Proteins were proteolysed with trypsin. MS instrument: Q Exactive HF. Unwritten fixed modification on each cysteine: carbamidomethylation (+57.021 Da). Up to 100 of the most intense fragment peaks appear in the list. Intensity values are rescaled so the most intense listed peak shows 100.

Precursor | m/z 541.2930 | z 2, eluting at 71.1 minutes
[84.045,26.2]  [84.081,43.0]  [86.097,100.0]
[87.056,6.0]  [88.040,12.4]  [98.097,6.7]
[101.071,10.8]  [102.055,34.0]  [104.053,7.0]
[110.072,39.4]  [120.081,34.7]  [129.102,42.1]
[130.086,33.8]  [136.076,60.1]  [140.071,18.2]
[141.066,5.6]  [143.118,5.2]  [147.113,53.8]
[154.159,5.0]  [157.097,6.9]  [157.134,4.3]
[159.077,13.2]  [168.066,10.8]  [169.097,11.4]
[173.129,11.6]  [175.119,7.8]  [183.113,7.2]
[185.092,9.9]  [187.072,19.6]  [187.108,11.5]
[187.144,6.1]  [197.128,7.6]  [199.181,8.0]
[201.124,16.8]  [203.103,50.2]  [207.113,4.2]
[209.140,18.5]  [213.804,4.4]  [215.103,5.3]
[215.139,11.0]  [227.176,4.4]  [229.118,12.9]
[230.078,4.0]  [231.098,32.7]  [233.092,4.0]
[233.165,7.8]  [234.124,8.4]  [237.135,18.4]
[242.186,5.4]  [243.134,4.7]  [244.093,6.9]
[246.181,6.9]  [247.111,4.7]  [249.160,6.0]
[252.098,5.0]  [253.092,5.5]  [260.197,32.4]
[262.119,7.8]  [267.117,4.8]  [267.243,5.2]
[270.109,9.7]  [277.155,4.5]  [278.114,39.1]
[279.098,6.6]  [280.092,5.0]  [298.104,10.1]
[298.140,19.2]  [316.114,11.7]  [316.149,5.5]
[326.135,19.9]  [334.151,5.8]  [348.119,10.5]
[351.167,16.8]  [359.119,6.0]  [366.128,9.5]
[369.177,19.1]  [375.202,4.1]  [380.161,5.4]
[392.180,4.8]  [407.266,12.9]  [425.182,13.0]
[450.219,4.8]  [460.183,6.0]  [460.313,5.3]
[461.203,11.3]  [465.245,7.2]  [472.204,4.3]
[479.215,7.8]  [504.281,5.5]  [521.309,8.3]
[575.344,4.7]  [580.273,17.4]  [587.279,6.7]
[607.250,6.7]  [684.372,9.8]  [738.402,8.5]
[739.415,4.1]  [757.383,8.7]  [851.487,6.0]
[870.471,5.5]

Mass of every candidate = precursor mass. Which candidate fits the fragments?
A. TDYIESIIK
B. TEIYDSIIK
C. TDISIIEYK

B = TEIYDSIIK.

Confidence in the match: 0.99
Identified fragments:
| m/z | ion |
|---|---|
| 84.045 | Imm-E-H2O |
| 84.081 | Imm-K-NH3 |
| 86.097 | Imm-L/I |
| 88.040 | Imm-D |
| 102.055 | Imm-E |
| 129.102 | y1-H2O+ |
| 130.086 | y1-NH3+ |
| 136.076 | Imm-Y |
| 147.113 | y1+ |
| 203.103 | a2+ |
| 231.098 | b2+ |
| 242.186 | y2-H2O+ |
| 260.197 | y2+ |
| 298.140 | int DSI-H2O |
| 316.149 | int DSI |
| 348.119 | int YDS-H2O |
| 366.128 | int YDS |
| 392.180 | int IYD |
| 460.313 | y4+ |
| 479.215 | int IYDS |
| 575.344 | y5+ |
| 738.402 | y6+ |
| 851.487 | y7+ |